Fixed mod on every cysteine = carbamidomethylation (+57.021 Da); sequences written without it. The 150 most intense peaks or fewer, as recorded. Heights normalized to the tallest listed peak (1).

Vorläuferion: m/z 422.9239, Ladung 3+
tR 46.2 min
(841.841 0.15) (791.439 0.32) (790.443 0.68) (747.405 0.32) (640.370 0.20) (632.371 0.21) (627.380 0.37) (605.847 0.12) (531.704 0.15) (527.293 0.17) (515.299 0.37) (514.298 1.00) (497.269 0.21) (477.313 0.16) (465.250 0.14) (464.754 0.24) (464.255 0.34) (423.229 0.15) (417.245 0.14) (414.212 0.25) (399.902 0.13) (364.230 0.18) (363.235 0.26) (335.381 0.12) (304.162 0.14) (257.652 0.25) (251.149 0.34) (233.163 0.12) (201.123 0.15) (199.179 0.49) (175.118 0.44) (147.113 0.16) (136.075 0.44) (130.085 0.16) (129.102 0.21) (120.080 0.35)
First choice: LLLHYLPLER (prob. 99%)
Modifications: none
Formula: C61H99N15O14
Calculated monoisotopic mass: 1265.7496 Da
Precursor error: +0.2 ppm
Share of listed intensity explained: 70%
Bond coverage: 7 of 9
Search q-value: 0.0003
Precursor neutral mass: 1265.750 Da
Order not shown by the fragments: none
Peaks accounted for: 175.118 = y1, 304.162 = y2, 417.245 = y3, 514.298 = y4, 257.652 = y4++, 627.380 = y5, 790.443 = y6, 464.255 = y7++, 477.313 = b4, 640.370 = b5, 497.269 = y4-NH3, 199.179 = a2, 251.149 = internal LH, 364.230 = internal LLH, 414.212 = internal LHY, 527.293 = internal LLHY, 136.075 = Y immonium, 464.754 = y7++ 13C, 515.299 = y4 13C, 791.439 = y6 13C

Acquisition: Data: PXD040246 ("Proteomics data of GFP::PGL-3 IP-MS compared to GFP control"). Origin (species): Caenorhabditis elegans. Immunoprecipitation-mass spectrometry was used to identify protein components of PGL granules in heat-stressed Caenorhabditis elegans embryos. GFP::PGL-3 was pulled down with GFP-Trap beads from extracts of embryos grown at 26 °C and compared with a GFP-only control pull-down. Sample conditions: material: embryos; treatment: heat stress (26 °C); extract: GFP-Trap immunoprecipitation. Proteins were subjected to digestion with trypsin. Acquired on Orbitrap Exploris 480 with HCD.